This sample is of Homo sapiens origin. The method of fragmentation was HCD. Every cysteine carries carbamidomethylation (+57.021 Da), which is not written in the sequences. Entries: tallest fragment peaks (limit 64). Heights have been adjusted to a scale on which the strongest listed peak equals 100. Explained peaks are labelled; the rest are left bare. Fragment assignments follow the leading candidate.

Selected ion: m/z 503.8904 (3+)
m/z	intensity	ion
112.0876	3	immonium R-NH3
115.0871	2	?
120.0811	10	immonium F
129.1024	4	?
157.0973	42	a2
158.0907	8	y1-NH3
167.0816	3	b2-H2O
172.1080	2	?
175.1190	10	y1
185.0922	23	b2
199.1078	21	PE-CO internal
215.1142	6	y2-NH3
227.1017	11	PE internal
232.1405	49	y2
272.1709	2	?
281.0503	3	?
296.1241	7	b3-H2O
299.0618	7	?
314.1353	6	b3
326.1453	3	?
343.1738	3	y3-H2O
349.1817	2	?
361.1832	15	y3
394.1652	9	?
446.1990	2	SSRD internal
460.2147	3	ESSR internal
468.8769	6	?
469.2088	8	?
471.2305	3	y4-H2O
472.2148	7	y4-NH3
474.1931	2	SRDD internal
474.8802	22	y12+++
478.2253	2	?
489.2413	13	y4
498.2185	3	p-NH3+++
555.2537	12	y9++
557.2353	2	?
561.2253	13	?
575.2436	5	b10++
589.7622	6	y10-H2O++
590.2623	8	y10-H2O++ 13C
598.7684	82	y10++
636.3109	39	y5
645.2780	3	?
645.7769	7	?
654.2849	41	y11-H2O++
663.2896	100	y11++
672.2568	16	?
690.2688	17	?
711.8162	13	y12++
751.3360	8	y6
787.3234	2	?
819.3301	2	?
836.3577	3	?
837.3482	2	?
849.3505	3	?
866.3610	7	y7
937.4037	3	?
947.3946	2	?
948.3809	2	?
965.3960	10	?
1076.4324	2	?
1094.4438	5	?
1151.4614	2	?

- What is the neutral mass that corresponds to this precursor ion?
  1508.649 Da, calculated as (m/z − 1.00728) × 3.

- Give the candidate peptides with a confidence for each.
    SPESSRDDFQEGR (very high, 99%)